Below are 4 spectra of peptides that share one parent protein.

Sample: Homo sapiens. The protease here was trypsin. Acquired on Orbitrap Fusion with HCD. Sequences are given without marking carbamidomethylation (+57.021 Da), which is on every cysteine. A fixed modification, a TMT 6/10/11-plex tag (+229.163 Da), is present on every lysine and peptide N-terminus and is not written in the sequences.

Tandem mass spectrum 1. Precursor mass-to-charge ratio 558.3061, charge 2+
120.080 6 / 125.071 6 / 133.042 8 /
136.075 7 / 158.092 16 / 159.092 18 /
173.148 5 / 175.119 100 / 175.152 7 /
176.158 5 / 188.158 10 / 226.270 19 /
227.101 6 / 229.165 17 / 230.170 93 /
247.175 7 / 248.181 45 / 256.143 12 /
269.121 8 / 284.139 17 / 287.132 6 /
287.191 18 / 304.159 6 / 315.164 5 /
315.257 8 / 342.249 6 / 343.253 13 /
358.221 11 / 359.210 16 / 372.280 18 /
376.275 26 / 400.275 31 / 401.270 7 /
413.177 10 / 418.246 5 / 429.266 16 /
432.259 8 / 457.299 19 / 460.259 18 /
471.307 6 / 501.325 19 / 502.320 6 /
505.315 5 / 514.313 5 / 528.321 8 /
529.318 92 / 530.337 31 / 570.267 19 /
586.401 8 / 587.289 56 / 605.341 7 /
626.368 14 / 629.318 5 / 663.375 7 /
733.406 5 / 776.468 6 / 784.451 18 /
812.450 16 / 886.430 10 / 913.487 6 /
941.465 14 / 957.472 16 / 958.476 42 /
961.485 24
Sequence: GLEPWER [0.99]
Assigned peaks:
y1-NH3 158.092
imm(W) 159.092
y1 175.119
intact tag 230.170
y2-NH3 287.132
b1 287.191
y2 304.159
a2 372.280
b2 400.275
a3 501.325
b3 529.318
y4-NH3 570.267
y4 587.289
b4 626.368
a5 784.451
b5 812.450

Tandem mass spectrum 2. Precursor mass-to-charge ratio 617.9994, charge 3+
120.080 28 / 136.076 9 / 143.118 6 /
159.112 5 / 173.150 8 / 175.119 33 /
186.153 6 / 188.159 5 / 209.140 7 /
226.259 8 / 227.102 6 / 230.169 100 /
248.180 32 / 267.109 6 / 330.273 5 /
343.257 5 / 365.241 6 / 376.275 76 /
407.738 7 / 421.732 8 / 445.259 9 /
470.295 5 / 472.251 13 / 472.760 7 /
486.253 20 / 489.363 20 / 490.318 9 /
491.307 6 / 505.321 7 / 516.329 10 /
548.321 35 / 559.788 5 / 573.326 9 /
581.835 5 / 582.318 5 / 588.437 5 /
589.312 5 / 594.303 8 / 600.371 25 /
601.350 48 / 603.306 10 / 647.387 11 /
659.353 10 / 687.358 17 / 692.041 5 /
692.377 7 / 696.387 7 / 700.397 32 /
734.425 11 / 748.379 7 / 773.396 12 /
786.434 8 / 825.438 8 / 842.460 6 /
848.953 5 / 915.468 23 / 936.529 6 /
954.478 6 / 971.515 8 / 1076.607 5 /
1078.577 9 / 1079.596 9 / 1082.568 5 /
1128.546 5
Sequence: RTPEEEFSVGDK [0.99]
Assigned peaks:
imm(F) 120.080
intact tag 230.169
y1 376.275
b5++ 421.732
b2-NH3 470.295
b6++ 486.253
y2 491.307
y3 548.321
b7++ 559.788
b8-H2O++ 594.303
b8++ 603.306
y4 647.387
b4-NH3 696.387
y5 734.425
b5-NH3 825.438
b5 842.460
b6-NH3 954.478
b6 971.515

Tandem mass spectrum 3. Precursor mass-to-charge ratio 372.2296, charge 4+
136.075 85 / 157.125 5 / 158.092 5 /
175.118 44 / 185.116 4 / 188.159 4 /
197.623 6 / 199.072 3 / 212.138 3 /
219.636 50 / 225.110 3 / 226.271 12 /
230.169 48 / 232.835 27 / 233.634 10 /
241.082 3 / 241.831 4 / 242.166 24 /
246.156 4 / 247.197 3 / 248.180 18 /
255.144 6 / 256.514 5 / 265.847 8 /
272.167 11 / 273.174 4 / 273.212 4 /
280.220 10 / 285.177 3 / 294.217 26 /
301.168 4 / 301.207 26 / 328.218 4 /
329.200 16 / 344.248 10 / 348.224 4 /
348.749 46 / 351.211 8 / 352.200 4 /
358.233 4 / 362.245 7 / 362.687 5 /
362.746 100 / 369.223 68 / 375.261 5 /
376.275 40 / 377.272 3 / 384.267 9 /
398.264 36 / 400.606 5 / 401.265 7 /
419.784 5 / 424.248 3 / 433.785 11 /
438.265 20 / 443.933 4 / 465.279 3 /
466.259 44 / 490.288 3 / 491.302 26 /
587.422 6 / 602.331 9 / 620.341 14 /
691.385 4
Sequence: KHAAEDK [0.99]
Assigned peaks:
intact tag 230.169
b2+++ 242.166
y2++ 246.156
b3+++ 265.847
b1++ 294.217
b2++ 362.746
y1 376.275
b3++ 398.264
b4++ 433.785
y2 491.302
b1 587.422
y3-H2O 602.331
y3 620.341
y4 691.385

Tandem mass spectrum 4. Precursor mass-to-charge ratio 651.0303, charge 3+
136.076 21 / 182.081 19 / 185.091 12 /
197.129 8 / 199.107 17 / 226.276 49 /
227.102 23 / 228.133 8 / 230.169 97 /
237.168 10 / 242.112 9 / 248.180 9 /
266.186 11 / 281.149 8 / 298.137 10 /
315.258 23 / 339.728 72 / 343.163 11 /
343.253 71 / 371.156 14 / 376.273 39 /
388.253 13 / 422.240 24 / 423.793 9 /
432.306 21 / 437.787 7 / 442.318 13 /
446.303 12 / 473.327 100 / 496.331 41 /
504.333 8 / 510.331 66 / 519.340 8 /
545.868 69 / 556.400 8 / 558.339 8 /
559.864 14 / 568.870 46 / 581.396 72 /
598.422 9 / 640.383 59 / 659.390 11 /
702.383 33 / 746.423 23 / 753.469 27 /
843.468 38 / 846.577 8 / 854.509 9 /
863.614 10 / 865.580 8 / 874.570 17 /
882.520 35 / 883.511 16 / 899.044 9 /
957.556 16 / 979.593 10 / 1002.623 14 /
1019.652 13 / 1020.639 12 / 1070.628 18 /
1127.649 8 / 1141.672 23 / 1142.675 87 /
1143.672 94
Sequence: LPAELEPEPSGEPK [0.99]
Assigned peaks:
intact tag 230.169
y2++ 237.168
internal PSG 242.112
internal PAE 298.137
a1 315.258
b1 343.253
internal EPSG 371.156
y1 376.273
y6++ 422.240
y2 473.327
b4 640.383
y4 659.390
y5 746.423
b5 753.469
y6 843.468

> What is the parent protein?
Ankyrin repeat domain-containing protein 11 (ANKRD11, Q6UB99).